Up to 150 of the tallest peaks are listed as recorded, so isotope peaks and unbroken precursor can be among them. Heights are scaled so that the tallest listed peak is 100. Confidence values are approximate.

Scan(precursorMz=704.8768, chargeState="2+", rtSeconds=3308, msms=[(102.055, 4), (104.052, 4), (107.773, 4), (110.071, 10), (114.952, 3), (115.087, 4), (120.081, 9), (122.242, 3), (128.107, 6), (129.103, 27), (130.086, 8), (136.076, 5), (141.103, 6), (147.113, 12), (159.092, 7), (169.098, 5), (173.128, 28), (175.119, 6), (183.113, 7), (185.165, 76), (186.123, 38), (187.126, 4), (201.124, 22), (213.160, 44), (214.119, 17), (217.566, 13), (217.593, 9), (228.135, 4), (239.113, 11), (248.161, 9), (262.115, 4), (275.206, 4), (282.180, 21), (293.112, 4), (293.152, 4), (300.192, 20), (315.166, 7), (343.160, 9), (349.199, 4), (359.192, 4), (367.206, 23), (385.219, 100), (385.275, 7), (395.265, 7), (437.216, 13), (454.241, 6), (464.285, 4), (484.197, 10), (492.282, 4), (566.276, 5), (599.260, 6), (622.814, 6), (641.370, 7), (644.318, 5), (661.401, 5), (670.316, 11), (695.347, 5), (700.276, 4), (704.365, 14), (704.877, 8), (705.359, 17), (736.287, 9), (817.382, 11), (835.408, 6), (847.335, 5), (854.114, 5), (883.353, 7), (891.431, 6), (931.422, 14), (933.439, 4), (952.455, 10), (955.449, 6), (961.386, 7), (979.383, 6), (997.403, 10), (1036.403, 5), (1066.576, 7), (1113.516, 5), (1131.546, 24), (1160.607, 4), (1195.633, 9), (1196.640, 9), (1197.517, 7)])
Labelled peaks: 102.055 (immonium E), 129.103 (y1-H2O+), 130.086 (y1-NH3+), 136.076 (immonium Y), 147.113 (y1+), 159.092 (immonium W), 186.123 (a2+), 187.126 (a2+ isotope), 214.119 (b2+), 315.166 (a3+), 343.160 (b3+), 622.814 (b10-H2O++), 661.401 (y5+), 704.877 (precursor++), 1066.576 (y8+), 1195.633 (y9+), 1196.640 (y9+ isotope)
Proposed peptide: NVEYEIWLKSK
Chance of being right: 90%
Could also be: none found
Modifications: none
Theoretical neutral mass: 1407.7398 Da
Precursor error: -0.5 ppm
Cleavages seen: 4 of 10
Protein: OTU domain-containing protein 4 (Otud4, B2RRE7)
Residues: 256-266
Species: Mus musculus
Precursor neutral mass: 1407.739 Da
Stretches of unproven order: N1-V2, Y4-I6, W7-S10

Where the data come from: The material is from Mus musculus. Sample conditions: strain: NRAS-mutated mouse melanoma cells; material: cultured melanoma cells; medium: HAM F-12 with 10% fetal bovine serum; extract: anti-ARAF immunoprecipitation, on-bead tryptic digest. Digestion was done with trypsin. Acquisition: HCD on Q Exactive HF-X.